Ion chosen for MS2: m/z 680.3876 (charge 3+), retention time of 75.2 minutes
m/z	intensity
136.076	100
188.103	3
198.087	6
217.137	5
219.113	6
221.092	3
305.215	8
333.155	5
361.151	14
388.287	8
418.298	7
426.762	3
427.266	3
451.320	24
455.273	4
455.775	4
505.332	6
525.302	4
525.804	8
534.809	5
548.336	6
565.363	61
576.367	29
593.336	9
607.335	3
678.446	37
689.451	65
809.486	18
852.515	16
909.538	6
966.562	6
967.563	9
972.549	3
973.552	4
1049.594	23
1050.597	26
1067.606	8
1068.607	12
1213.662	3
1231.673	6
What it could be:
1. [+304.2071]-LSAIYGGTYMLNK[+304.2071]	confident
Mods: a TMTpro tag on the N-terminus and a TMTpro tag on K13 | Chemical formula: C81[13C]14H153N17[15N]4O25S | Precursor error: -0.4 ppm | Share of listed intensity explained: 78% | Backbone bonds with an ion: 12 of 12 | Order not shown by the fragments: none
What each peak is: {"136.076": "imm. Y", "221.092": "internal YG", "305.215": "whole tag", "418.298": "b1", "451.320": "y1", "505.332": "b2", "548.336": "y2-NH3", "565.363": "y2", "576.367": "b3", "678.446": "y3", "689.451": "b4", "809.486": "y4", "852.515": "b5", "909.538": "b6", "966.562": "b7", "972.549": "y5", "1049.594": "b8-H2O", "1050.597": "b8-H2O iso1", "1067.606": "b8"}

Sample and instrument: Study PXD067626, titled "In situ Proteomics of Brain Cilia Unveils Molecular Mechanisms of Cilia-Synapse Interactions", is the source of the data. Sampled organism(s): Mus musculus. Experimental condition: extract: streptavidin-enriched biotinylated proteins; fraction: fraction 11. The proteins had been digested by trypsin. Peptide fragmentation: HCD.